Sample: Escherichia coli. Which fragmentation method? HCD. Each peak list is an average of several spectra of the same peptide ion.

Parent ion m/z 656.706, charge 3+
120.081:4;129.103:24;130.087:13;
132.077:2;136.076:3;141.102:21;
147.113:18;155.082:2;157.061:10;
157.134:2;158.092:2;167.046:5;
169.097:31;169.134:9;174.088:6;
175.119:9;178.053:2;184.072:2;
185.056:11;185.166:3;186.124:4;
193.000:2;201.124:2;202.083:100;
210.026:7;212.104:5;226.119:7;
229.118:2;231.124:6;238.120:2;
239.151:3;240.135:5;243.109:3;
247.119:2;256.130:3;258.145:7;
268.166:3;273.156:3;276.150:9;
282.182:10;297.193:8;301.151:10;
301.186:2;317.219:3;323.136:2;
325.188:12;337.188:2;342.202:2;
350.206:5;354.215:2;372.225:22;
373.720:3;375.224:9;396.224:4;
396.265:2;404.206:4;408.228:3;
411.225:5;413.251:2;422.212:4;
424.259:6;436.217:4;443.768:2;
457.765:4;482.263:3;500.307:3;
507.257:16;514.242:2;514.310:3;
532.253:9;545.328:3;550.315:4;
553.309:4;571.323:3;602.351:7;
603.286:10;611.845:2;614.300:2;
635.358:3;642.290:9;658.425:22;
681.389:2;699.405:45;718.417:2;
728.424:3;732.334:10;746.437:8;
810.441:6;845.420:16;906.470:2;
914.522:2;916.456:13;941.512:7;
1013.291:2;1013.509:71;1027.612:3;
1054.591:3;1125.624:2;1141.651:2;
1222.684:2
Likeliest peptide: K[+27.9949]HQKPVPALNQPGGIVEK (90%)
Modifications: formylation on K1
Elemental formula: C88H146N26O25
Theoretical neutral mass: 1967.0952 Da
Protein: Large ribosomal subunit protein uL24 (rplX, P60624)
Protein positions: 44-61
Protein's organism: Escherichia coli
Marked peaks: y7 (699.405), a1 (129.103), y1 (147.113), y1-17 (130.087), int. PGGI (325.188), int. PAL (282.182), y3 (375.224), b6 (746.437), y6 (602.351), y9 (941.512), y2-18 (258.145), int. PGGIV (424.259), y8-17 (810.441), int. PGG (212.104), y7(2+) (350.206), b4 (550.315), b3 (422.212), b8(2+) (457.765), b3-18 (404.206), int. PALN (396.224), b11(2+) (635.358), b9 (1027.612), y10 (1054.591), b6-18 (728.424), y5 (545.328), b10(2+) (571.323), b9(2+) (514.310), b6(2+) (373.720), int. VPA (268.166), b8 (914.522), y12 (1222.684), int. IVE (342.202), y12(2+) (611.845), int. QKP (354.215), y7-18 (681.389), b10 (1141.651), y11 (1125.624)